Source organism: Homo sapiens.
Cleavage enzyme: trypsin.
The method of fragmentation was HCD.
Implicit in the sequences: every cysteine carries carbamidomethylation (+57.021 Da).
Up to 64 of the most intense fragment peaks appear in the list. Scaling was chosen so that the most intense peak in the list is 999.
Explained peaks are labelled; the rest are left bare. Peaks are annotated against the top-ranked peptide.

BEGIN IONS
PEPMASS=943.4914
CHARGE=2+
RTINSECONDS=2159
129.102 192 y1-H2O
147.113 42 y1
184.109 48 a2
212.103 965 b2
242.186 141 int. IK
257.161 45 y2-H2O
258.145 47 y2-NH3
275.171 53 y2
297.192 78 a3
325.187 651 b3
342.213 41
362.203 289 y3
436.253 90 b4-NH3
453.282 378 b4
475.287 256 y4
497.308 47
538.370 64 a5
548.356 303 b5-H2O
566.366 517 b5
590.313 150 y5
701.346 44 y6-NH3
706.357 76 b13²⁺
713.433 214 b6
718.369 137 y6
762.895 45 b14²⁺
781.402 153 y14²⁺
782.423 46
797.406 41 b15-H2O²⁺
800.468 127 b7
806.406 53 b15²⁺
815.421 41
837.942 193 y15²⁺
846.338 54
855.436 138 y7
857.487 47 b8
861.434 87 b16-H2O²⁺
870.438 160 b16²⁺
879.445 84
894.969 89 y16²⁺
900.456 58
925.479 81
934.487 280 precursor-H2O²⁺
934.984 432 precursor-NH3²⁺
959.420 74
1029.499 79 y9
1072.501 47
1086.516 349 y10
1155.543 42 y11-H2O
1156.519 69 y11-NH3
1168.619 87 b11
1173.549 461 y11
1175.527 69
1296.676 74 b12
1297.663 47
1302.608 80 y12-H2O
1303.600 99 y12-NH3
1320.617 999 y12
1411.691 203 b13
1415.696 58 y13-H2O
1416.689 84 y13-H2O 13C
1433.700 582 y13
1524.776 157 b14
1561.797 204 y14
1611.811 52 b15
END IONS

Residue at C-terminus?
The residue is lysine (K).

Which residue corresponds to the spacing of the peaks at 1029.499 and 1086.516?
The peaks are 57.017 apart, matching glycine (G) with residue mass 57.021.

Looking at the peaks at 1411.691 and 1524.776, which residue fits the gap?
The difference is 113.085, which corresponds to leucine or isoleucine (L/I), residue mass 113.084.

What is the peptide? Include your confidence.
PNIKIFSGSSHQDLSQK
Estimated probability: 99%

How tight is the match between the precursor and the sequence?
Error in ppm: -0.6 (calculated m/z 943.4920).

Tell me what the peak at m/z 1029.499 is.
m/z 1029.499 corresponds to y9, i.e. the last 9 residues (SSHQDLSQK), charge 1+.